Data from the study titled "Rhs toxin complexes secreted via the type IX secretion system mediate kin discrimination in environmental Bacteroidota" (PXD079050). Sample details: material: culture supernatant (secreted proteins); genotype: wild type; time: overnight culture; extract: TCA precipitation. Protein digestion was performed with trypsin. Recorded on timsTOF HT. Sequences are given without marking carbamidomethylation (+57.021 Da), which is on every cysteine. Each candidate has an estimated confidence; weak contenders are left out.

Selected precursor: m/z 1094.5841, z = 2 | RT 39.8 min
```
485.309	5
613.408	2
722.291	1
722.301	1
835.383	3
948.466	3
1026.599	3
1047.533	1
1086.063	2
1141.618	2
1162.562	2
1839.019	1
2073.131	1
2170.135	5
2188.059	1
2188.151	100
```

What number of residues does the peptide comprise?
19 amino acid residues.

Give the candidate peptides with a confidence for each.
DFSDKEILVDGENIKPQIK
How sure: high
Other possibilities: none close

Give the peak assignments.
y4	485.31
y5	613.41
b6	722.30
b7	835.38
b8	948.47
y9	1026.60
b9	1047.53
prec-NH3 2+	1086.06
y10	1141.62
b10	1162.56
y16	1839.02
y18	2073.13
prec	2188.15

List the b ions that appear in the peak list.
b6, b7, b8, b9 and b10.